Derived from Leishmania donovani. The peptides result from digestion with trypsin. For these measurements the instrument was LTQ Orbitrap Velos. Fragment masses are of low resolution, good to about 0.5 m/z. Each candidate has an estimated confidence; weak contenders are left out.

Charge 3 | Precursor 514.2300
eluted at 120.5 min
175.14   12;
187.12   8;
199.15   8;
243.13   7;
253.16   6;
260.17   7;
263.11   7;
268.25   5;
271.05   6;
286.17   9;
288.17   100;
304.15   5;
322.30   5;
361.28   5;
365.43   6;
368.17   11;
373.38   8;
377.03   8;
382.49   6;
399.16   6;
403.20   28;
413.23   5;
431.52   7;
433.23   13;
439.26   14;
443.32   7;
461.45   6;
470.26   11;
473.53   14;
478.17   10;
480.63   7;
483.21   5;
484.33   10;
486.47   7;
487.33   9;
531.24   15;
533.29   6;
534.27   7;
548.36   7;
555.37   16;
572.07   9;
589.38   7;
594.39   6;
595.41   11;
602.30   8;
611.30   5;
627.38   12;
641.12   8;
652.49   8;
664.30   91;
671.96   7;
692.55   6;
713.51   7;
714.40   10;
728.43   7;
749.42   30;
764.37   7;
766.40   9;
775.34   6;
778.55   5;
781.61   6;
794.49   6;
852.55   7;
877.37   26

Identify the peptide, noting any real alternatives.
AFHMDFQC(+57.02)TDLR
Assignment confidence: near certain
Also possible: none found

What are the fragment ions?
175.14	y1
288.17	y2
403.20	y3
439.26	b7++
470.26	y7++
487.33	b4 or y4-NH3
602.30	b5
627.38	b10++
664.30	y5
749.42	b6
877.37	b7

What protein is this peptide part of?
Haloacid dehalogenase-like hydrolase, putative (LDBPK_281480, E9BJL9), residues 137 to 148 (not unique: other genes encoding it, 3).

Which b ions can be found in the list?
b5, b6, b7 and b10.

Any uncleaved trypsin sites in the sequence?
No site was missed.

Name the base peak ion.
Peak at m/z 288.17, assigned y2: the last 2 residues (LR), charge 1+.